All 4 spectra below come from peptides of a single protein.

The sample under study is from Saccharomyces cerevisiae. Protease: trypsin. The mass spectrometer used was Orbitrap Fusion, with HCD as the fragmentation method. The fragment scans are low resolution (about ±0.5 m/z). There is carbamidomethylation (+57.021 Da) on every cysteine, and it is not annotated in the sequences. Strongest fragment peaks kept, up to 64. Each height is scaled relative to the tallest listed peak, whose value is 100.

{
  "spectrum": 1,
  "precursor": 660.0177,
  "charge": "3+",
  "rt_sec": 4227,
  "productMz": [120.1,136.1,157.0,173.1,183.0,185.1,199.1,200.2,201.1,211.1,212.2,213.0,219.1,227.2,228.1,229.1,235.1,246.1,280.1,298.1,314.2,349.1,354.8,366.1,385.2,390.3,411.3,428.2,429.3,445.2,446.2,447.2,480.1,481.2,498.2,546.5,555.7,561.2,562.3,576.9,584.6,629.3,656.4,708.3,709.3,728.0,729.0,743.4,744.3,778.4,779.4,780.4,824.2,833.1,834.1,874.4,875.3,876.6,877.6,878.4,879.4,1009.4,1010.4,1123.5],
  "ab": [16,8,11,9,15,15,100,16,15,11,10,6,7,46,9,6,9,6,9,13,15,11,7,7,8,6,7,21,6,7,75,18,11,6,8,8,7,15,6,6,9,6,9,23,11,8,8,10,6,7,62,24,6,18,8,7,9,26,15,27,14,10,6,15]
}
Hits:
* LISPISLMNMVAFDPHGK[+8.0142]	99%
Ion assignments: 212.2: y2, 349.1: y3, 446.2: y4, 561.2: y5, 708.3: y6, 354.8: y6^2, 779.4: y7, 390.3: y7^2, 878.4: y8, 1009.4: y9, 1123.5: y10, 728.0: y13^2, 833.1: y15^2, 555.7: y15^3, 876.6: y16^2, 584.6: y16^3, 227.2: b2, 314.2: b3, 411.3: b4, 199.1: a2, 428.2: y4-H2O or b8^2, 120.1: imm F, 447.2: y4 isotope, 709.3: y6 isotope, 780.4: y7 isotope, 879.4: y8 isotope, 1010.4: y9 isotope

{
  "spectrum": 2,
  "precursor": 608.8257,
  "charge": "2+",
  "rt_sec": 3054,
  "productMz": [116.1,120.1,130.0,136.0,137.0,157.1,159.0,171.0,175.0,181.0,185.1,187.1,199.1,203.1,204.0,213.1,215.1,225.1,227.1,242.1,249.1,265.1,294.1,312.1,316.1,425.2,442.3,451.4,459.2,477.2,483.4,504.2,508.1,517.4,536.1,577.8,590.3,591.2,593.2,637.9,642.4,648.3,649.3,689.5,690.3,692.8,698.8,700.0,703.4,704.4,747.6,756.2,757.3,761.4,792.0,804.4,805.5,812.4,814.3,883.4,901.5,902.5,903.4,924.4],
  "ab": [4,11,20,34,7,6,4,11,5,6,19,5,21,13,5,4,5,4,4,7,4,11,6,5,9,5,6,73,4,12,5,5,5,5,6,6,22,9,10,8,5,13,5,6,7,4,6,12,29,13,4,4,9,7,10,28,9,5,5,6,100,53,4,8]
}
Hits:
* SDIPTILYER[+10.0083]	99%
Ion assignments: 185.1: y1, 477.2: y3, 590.3: y4, 703.4: y5, 804.4: y6, 901.5: y7, 451.4: y7^2, 203.1: b2, 316.1: b3, 903.4: b8, 459.2: y3-H2O, 883.4: y7-H2O, 175.0: a2, 136.0: imm Y, 591.2: y4 isotope, 704.4: y5 isotope, 805.5: y6 isotope, 902.5: y7 isotope

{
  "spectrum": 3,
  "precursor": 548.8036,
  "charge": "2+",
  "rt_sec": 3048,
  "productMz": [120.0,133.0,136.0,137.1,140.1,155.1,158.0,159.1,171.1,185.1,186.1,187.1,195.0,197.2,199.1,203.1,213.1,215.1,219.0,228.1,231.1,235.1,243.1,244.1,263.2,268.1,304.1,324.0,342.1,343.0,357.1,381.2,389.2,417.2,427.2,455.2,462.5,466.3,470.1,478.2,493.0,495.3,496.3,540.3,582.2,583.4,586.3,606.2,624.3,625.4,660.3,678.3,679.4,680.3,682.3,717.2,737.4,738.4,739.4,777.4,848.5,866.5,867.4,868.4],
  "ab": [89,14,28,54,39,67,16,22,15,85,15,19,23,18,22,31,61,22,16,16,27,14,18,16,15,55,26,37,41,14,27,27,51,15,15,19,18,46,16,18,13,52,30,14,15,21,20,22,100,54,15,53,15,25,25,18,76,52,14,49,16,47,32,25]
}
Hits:
* ETELENLLK[+8.0142]	99%
Ion assignments: 155.1: y1, 268.1: y2, 381.2: y3, 495.3: y4, 624.3: y5, 737.4: y6, 866.5: y7, 231.1: b2, 137.1: y1-H2O, 848.5: y7-H2O, 213.1: b2-H2O, 342.1: b3-H2O, 455.2: b4-H2O, 203.1: a2, 625.4: y5 isotope, 867.4: y7 isotope

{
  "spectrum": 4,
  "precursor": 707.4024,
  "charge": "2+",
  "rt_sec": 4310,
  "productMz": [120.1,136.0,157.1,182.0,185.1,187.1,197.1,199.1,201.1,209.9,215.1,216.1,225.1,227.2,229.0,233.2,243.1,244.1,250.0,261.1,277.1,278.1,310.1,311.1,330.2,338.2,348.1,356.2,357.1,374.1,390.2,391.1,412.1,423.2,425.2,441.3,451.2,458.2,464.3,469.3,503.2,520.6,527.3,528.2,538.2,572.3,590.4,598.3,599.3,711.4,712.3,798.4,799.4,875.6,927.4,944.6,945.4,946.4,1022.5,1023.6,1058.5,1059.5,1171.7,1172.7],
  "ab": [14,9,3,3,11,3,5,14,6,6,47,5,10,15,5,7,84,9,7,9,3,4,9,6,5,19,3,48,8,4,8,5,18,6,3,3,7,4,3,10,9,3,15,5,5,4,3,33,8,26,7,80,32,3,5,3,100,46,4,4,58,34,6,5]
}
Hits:
* ELILFSLADNIR[+10.0083]	99%
Ion assignments: 185.1: y1, 412.1: y3, 527.3: y4, 598.3: y5, 711.4: y6, 798.4: y7, 945.4: y8, 1058.5: y9, 1171.7: y10, 243.1: b2, 356.2: b3, 469.3: b4, 927.4: y8-H2O, 225.1: b2-H2O, 338.2: b3-H2O, 451.2: b4-H2O, 215.1: a2, 441.3: a4, 120.1: imm F, 357.1: b3 isotope, 528.2: y4 isotope, 599.3: y5 isotope, 712.3: y6 isotope, 799.4: y7 isotope, 946.4: y8 isotope, 1059.5: y9 isotope, 1172.7: y10 isotope

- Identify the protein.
  DNA topoisomerase 2 (TOP2, P06786).

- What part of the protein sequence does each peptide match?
  SDIPTILYER (274-283), ELILFSLADNIR (679-690), LISPISLMNMVAFDPHGK (966-983), ETELENLLK (1140-1148).

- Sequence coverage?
  In residues: 49 of 1428, or 3%.